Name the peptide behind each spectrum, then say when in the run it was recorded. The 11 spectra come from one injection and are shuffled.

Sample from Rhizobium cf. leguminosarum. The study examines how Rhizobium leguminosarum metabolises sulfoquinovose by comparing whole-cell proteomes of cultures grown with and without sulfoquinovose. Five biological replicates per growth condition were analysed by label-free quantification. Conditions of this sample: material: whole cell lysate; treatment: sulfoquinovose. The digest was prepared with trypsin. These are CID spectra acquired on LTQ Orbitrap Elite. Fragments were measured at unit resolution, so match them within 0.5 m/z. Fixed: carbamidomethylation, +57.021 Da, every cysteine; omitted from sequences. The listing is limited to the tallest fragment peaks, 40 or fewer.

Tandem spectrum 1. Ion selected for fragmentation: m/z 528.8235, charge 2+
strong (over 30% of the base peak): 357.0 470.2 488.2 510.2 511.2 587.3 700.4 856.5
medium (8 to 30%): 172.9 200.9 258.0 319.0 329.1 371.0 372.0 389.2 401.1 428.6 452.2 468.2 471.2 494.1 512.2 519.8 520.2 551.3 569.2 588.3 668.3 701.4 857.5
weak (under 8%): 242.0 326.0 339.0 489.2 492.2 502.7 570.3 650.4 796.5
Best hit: SLGVLVVQNK, confident, 99%
Assignments: 172.9 a2, 200.9 b2, 258.0 b3, 329.1 a4, 339.0 b4-18, 357.0 b4, 371.0 y3-18, 372.0 y3-17, 389.2 y3, 428.6 y8^2, 452.2 b5-18, 470.2 b5, 488.2 y4, 489.2 y4 M+1, 519.8 precursor-18^2, 551.3 b6-18, 569.2 b6, 587.3 y5, 588.3 y5 M+1, 650.4 b7-18, 668.3 b7, 700.4 y6, 701.4 y6 M+1, 796.5 b8, 856.5 y8, 857.5 y8 M+1
Retention time: 45.7 min

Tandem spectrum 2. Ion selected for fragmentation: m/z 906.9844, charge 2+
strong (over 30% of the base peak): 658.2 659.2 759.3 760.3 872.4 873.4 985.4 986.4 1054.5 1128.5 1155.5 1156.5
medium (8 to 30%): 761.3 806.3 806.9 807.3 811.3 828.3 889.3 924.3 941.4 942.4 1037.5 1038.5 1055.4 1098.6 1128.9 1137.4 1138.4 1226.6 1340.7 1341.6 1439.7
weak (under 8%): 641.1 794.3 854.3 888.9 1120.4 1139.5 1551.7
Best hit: VNCVNAGLILTPDWIK, confident, 99%
Assignments: 641.1 b6-17, 658.2 y5 or b6, 759.3 y6, 760.3 y6 M+1, 811.3 b8-17, 828.3 b8, 854.3 y7-18, 872.4 y7, 873.4 y7 M+1, 924.3 b9-17, 941.4 b9, 942.4 b9 M+1, 985.4 y8, 986.4 y8 M+1, 1037.5 b10-17, 1038.5 b10-17 M+1, 1054.5 b10, 1055.4 b10 M+1, 1098.6 y9, 1137.4 b11-18, 1155.5 y10, 1156.5 y10 M+1, 1226.6 y11, 1340.7 y12, 1341.6 y12 M+1, 1439.7 y13
Retention time: 94.4 min

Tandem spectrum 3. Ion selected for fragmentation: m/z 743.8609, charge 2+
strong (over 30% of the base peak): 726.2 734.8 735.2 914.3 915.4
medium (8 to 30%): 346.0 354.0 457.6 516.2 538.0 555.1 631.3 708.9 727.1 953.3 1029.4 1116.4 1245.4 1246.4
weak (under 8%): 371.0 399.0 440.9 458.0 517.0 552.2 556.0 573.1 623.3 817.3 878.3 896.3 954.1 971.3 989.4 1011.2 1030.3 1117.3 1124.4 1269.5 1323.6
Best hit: QLESDPWDGIQAK, confident, 99%
Assignments: 346.0 y3, 354.0 b3-17, 371.0 b3, 457.6 y8^2, 516.2 y5, 517.0 y5 M+1, 555.1 b5-18, 573.1 b5, 623.3 y11^2, 631.3 y6, 734.8 precursor-18^2, 817.3 y7, 896.3 y8-18, 914.3 y8, 915.4 y8 M+1, 953.3 b8-18, 954.1 b8-18 M+1, 971.3 b8, 1029.4 y9, 1030.3 y9 M+1, 1116.4 y10, 1117.3 y10 M+1, 1124.4 b10-17, 1245.4 y11, 1246.4 y11 M+1, 1269.5 b11, 1323.6 b12-17
Retention time: 57.2 min

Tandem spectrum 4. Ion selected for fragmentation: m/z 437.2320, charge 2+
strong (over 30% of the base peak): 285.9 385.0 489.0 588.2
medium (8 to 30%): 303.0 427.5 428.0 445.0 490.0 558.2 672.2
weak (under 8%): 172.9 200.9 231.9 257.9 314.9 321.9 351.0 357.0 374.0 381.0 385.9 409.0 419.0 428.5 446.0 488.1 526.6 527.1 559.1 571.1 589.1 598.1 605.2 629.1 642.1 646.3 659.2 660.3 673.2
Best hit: DGLVWAGR, confident, 99%
Assignments: 172.9 b2, 231.9 y2, 285.9 b3, 303.0 y3, 351.0 y6^2, 357.0 a4, 385.0 b4, 385.9 b4 M+1, 428.0 precursor-18^2, 489.0 y4, 490.0 y4 M+1, 588.2 y5, 589.1 y5 M+1, 642.1 b6
Retention time: 49.1 min

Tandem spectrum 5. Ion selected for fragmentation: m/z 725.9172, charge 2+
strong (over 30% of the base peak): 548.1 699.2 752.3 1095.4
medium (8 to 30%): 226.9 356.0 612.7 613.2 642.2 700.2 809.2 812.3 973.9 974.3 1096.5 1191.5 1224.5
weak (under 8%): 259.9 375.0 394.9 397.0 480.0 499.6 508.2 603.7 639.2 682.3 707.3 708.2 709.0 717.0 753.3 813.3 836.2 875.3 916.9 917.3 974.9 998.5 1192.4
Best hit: LLEPWLGPGLDLK, confident, 99%
Assignments: 226.9 b2, 259.9 y2, 356.0 b3, 375.0 y3, 499.6 y9^2, 548.1 y10^2, 603.7 y11-18^2, 612.7 y11^2, 639.2 b5, 642.2 y6, 682.3 y7-17, 699.2 y7, 700.2 y7 M+1, 717.0 precursor-18^2, 752.3 b6, 753.3 b6 M+1, 809.2 b7, 812.3 y8, 813.3 y8 M+1, 998.5 y9, 1095.4 y10, 1096.5 y10 M+1, 1191.5 b11, 1192.4 b11 M+1, 1224.5 y11
Retention time: 98.8 min

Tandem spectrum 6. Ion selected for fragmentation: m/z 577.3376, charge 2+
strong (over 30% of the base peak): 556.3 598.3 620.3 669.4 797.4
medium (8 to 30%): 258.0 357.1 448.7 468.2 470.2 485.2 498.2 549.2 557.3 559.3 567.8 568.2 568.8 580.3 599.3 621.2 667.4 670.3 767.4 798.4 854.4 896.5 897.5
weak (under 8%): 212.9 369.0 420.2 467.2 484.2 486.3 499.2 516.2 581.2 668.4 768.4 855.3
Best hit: SAVVQLPGLNR, confident, 99%
Assignments: 258.0 b3, 357.1 b4, 448.7 y8^2, 467.2 b5-18, 468.2 b5-17, 485.2 b5, 498.2 y9^2, 556.3 y5, 557.3 y5 M+1, 568.2 precursor-18^2, 580.3 b6-18, 598.3 b6, 599.3 b6 M+1, 667.4 a7, 669.4 y6, 670.3 y6 M+1, 797.4 y7, 798.4 y7 M+1, 896.5 y8, 897.5 y8 M+1
Retention time: 58.1 min

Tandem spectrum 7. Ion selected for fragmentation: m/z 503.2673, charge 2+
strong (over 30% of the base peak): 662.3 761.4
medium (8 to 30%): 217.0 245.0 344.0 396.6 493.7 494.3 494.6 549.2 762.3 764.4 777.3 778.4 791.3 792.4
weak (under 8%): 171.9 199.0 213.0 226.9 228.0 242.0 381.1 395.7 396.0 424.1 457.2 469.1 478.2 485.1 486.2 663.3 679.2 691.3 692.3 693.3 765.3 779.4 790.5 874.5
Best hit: MIVIADESK, confident, 99%
Assignments: 217.0 a2 or y2-17, 245.0 b2, 344.0 b3, 381.1 y7^2, 457.2 b4, 478.2 y4, 494.3 precursor-18^2, 549.2 y5, 662.3 y6, 663.3 y6 M+1, 761.4 y7, 762.3 y7 M+1, 874.5 y8
Retention time: 35.5 min

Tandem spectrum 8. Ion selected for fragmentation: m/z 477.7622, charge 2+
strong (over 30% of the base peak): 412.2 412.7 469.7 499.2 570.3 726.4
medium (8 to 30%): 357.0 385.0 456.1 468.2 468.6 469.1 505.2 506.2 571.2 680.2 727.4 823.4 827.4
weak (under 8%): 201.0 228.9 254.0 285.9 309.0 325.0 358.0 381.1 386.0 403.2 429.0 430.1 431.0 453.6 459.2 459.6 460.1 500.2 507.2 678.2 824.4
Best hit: MPGVAPLNR, confident, 99%
Assignments: 201.0 a2, 228.9 b2, 385.0 b4, 386.0 b4 M+1, 412.2 y8^2, 456.1 b5, 468.6 precursor-18^2, 469.7 precursor-17^2, 499.2 y4, 500.2 y4 M+1, 570.3 y5, 571.2 y5 M+1, 726.4 y7, 727.4 y7 M+1, 823.4 y8, 824.4 y8 M+1
Retention time: 34.9 min

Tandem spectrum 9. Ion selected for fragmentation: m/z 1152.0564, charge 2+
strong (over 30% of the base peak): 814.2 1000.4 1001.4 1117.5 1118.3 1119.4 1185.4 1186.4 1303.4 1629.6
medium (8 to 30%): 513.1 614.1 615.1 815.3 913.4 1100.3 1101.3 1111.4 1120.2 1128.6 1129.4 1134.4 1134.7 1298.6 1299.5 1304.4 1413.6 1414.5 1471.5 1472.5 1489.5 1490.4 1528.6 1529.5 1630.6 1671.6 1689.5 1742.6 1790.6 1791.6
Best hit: TAMEQLTDDLGQSVSLTGPDPK, confident, 99%
Assignments: 513.1 y5, 614.1 y6, 615.1 y6 M+1, 814.2 y8, 913.4 y9, 1000.4 y10, 1001.4 y10 M+1, 1100.3 b10-18, 1111.4 y11-17, 1128.6 y11, 1185.4 y12, 1186.4 y12 M+1, 1298.6 y13, 1299.5 y13 M+1, 1303.4 b12, 1304.4 b12 M+1, 1413.6 y14, 1414.5 y14 M+1, 1471.5 b14-18, 1489.5 b14, 1490.4 b14 M+1, 1528.6 y15, 1529.5 y15 M+1, 1629.6 y16, 1630.6 y16 M+1, 1671.6 b16-18, 1689.5 b16, 1742.6 y17, 1790.6 b17, 1791.6 b17 M+1
Retention time: 87.0 min

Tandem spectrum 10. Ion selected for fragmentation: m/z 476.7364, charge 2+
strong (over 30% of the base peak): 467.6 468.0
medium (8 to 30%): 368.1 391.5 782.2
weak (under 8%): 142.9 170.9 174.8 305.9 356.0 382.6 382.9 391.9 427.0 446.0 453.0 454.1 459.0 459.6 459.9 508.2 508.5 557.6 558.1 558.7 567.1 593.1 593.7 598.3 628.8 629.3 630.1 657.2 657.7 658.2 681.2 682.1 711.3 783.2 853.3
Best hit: VATNNFMR, confident, 99%
Assignments: 142.9 a2, 170.9 b2, 174.8 y1, 305.9 y2, 368.1 b4-18, 391.5 y6^2, 427.0 y7^2, 453.0 y3, 467.6 precursor-18^2, 567.1 y4, 629.3 b6-18, 681.2 y5, 782.2 y6, 783.2 y6 M+1, 853.3 y7
Retention time: 27.7 min

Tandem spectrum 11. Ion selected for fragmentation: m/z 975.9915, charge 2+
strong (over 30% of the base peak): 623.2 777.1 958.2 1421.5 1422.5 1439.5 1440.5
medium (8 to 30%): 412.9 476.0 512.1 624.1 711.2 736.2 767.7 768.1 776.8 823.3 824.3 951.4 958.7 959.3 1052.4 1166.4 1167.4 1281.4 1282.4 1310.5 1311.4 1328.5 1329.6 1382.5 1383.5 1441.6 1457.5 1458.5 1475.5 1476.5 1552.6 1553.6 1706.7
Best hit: VDALLGTDNTQSLFTEAR, confident, 99%
Assignments: 476.0 y4, 512.1 b5, 623.2 y5, 624.1 y5 M+1, 711.2 y13-18^2, 736.2 y6, 767.7 y14-18^2, 777.1 y14^2, 823.3 y7, 824.3 y15-18^2, 951.4 y8, 1052.4 y9, 1166.4 y10, 1167.4 y10 M+1, 1281.4 y11, 1310.5 b13-18, 1311.4 b13-17, 1328.5 b13, 1329.6 b13 M+1, 1382.5 y12, 1383.5 y12 M+1, 1421.5 y13-18, 1422.5 y13-18 M+1, 1439.5 y13, 1440.5 y13 M+1, 1457.5 b14-18, 1458.5 b14-18 M+1, 1475.5 b14, 1476.5 b14 M+1, 1552.6 y14
Retention time: 81.7 min